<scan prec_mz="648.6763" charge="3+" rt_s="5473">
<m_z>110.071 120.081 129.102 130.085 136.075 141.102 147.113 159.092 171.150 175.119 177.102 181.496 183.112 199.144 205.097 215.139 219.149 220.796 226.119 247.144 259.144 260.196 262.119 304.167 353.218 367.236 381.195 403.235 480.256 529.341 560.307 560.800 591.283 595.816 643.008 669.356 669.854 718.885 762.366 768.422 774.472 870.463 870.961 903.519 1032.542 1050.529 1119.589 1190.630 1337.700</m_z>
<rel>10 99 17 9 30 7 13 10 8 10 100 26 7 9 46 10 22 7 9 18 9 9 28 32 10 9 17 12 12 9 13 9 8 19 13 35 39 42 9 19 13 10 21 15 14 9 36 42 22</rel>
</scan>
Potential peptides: {"GFGFVVFASEESAKEVLK": "99%"}
Formula: C91H138N20O27; Theoretical neutral mass: 1943.0040 Da; Matched intensity: 75%; Backbone bonds with an ion: 12 of 17; Source protein: RNA recognition motif-containing protein (TGME49_265530, A0A125YR63); Position in protein: 235-252; Neutral mass: 1943.007 Da
Peak annotations:
| m/z | ion |
|---|---|
| 147.113 | y1 +K |
| 260.196 | y2 +L |
| 774.472 | y7 |
| 903.519 | y8 +E |
| 1032.542 | y9 +E |
| 1119.589 | y10 +S |
| 560.307 | y10²⁺ |
| 1190.630 | y11 +A |
| 595.816 | y11²⁺ |
| 1337.700 | y12 +F |
| 669.356 | y12²⁺ |
| 718.885 | y13²⁺ +V |
| 768.422 | y14²⁺ +V |
| 870.463 | y16²⁺ +GF |
| 205.097 | b2 +GF |
| 262.119 | b3 +G |
| 129.102 | y1-H2O |
| 130.085 | y1-NH3 |
| 177.102 | a2 |
| 643.008 | prec-NH3³⁺ |
| 171.150 | internal-VV-CO |
| 199.144 | internal-VV |
| 219.149 | internal-FV-CO |
| 247.144 | internal-FV |
| 304.167 | internal-GFV |
| 403.235 | internal-GFVV |
| 120.081 | imm(F) |
| 669.854 | y12²⁺ iso1 |

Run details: Species: Toxoplasma gondii ME49. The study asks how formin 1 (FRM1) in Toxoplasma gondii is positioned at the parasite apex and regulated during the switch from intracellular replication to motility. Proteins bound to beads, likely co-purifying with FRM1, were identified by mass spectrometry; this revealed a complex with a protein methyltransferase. Experimental condition: strain: ME49; extract: in-gel tryptic digest. Proteins were subjected to digestion with trypsin. The measurements were made on Orbitrap Eclipse.